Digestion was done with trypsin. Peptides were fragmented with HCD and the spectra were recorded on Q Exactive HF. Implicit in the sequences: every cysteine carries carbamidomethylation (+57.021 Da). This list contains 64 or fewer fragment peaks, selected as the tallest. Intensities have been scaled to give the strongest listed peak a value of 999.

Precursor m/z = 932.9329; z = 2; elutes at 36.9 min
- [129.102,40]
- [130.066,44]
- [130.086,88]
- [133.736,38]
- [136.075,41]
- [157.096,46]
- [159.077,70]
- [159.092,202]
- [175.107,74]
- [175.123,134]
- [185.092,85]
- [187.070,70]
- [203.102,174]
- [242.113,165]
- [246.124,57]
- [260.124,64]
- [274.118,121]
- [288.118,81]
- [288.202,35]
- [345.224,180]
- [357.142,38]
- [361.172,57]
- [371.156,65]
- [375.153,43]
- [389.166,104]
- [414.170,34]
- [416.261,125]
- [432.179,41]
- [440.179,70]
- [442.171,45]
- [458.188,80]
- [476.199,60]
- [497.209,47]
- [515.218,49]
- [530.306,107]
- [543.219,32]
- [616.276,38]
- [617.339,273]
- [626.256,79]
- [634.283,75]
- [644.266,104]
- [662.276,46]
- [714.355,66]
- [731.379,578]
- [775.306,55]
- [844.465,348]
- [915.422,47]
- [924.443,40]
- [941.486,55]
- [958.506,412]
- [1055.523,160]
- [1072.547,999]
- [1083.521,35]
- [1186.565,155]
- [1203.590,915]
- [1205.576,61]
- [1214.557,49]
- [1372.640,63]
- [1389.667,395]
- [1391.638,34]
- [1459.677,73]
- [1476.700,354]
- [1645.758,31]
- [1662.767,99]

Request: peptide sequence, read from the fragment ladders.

Precursor: m/z 932.9329; charge: 2+; neutral mass: 1863.851 Da.

y ions: C-terminus first, starting mass water plus a proton (19.018):
y2 288.202: +269.184 = a mass that would fit L/I + R
y3 345.224: +57.022 = G
y4 416.261: +71.037 = A
y5 530.306: +114.045 = N
y6 617.339: +87.033 = S
y7 731.379: +114.040 = N
y8 844.465: +113.086 = L/I
y9 958.506: +114.041 = N
y10 1072.547: +114.041 = N
y11 1203.590: +131.043 = M
y12 1389.667: +186.077 = W
y13 1476.700: +87.033 = S
y? 1662.767: +186.067 = a mass that would fit W, or A + D, or E + G
From the end of the y ladder to the whole peptide (MH+): 202.09 = a mass that would fit A + M, or T + T

Start at 1.007 (a proton) and follow the b series from the N-terminus:
b2 203.102: +202.095 = a mass that would fit A + M, or T + T
b3 260.124: +57.022 = G
b4 389.166: +129.042 = E
b5 476.199: +87.033 = S
b6 662.276: +186.077 = W

Sequence with mass gaps: [202.095]GESWMNNLNSNAG[269.184]. L is written for L/I.

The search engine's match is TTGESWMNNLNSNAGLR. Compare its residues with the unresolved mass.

The gap of 202.095 is TT, calculated 202.095.
The gap of 269.184 is LR, calculated 269.185.
Peptide mass: 1863.853 Da (calculated).

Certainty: very high, 99%
Identified fragments: [(288.202, "y2"), (345.224, "y3"), (416.261, "y4"), (530.306, "y5"), (617.339, "y6"), (731.379, "y7"), (844.465, "y8"), (958.506, "y9"), (1072.547, "y10"), (1203.590, "y11"), (1389.667, "y12"), (1476.700, "y13"), (1662.767, "y15"), (203.102, "b2"), (260.124, "b3"), (389.166, "b4"), (476.199, "b5"), (662.276, "b6"), (714.355, "y7-NH3"), (941.486, "y9-NH3"), (1055.523, "y10-NH3"), (1186.565, "y11-NH3"), (1372.640, "y12-NH3"), (1459.677, "y13-NH3"), (185.092, "b2-H2O"), (242.113, "b3-H2O"), (371.156, "b4-H2O"), (458.188, "b5-H2O"), (644.266, "b6-H2O"), (775.306, "b7-H2O"), (175.107, "a2"), (361.172, "a4"), (634.283, "a6"), (159.077, "TG internal"), (187.070, "GE internal"), (246.124, "SW-CO internal"), (274.118, "SW internal"), (288.118, "TGE internal"), (375.153, "TGES internal"), (159.092, "immonium W")]